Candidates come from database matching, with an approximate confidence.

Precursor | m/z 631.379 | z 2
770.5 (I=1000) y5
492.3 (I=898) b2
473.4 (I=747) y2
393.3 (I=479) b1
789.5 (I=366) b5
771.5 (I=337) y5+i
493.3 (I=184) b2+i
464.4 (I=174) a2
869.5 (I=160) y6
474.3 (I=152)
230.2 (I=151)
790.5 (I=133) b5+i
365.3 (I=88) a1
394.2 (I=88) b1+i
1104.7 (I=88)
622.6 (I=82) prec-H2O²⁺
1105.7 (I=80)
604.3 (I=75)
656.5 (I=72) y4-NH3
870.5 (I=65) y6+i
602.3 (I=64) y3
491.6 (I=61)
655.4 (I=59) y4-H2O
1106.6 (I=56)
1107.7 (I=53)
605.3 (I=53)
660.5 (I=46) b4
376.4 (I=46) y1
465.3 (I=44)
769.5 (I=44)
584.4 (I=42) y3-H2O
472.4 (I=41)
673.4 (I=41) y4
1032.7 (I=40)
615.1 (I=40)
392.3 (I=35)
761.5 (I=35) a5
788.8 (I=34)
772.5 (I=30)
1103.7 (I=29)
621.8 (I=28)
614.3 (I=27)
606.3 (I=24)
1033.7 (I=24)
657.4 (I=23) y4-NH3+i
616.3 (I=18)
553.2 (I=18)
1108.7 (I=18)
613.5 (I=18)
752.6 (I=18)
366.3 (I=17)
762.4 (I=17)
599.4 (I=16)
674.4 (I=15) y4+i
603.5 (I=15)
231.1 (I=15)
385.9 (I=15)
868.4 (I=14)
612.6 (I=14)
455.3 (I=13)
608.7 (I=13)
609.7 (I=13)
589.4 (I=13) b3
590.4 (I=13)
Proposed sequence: (+229.16)-YVPAEPK(+229.16) 0.99
PTMs: a TMT 6/10/11-plex tag on the N-terminus and a TMT 6/10/11-plex tag on K7
Molecular formula: C54[13C]8H98N10[15N]2O15
Monoisotopic mass: 1260.7484 Da
Explained intensity: 78%
Backbone bonds with an ion: 6 of 6
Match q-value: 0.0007
Source protein: Large ribosomal subunit protein uL30 (RPL7, P18124)
Organism: Homo sapiens
Observed mass: 1260.743 Da
Cleavage: one end was not made by the enzyme
Order not shown by the fragments: none

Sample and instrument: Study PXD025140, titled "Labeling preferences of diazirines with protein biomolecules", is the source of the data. Material from Homo sapiens was analysed. Sample details: strain: SK-N-SH; material: cells; extract: streptavidin enrichment of probe-labelled proteins, tryptic peptides; fraction: fraction 3. Proteins were digested with trypsin. Fragmentation was carried out by CID, with Orbitrap Fusion as the instrument. Fragment tolerance: 0.5 m/z.